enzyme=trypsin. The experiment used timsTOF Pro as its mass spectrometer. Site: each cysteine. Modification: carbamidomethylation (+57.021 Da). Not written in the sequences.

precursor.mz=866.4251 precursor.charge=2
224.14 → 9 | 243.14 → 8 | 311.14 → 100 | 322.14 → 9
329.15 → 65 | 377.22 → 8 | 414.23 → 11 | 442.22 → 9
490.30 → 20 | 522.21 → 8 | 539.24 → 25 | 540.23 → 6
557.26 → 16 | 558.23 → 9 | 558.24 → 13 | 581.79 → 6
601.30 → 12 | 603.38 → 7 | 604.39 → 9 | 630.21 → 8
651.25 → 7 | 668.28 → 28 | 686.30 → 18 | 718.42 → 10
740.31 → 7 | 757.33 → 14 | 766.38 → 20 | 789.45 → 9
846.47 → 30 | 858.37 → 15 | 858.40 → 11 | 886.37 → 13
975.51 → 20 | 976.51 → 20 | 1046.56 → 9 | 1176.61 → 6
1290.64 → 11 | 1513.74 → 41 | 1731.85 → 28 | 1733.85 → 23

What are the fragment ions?
311.14: b(3)-H2O
329.15: b(3)
377.22: y(3)
414.23: a(4)
442.22: b(4)
490.30: y(4)
539.24: b(5)-H2O
540.23: b(5)-NH3
557.26: b(5)
603.38: y(5)
668.28: b(6)-H2O
686.30: b(6)
718.42: y(6)
740.31: b(7)-NH3
757.33: b(7)
766.38: y(14)^2
789.45: y(7)
846.47: y(8)
886.37: b(8)
975.51: y(9)
976.51: y(9)+i
1046.56: y(10)
1290.64: y(12)
1513.74: y(14)-H2O
1731.85: p

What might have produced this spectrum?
{"EAQLDEAEGADILMVK": 0.99}

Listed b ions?
b3, b4, b5, b6, b7 and b8.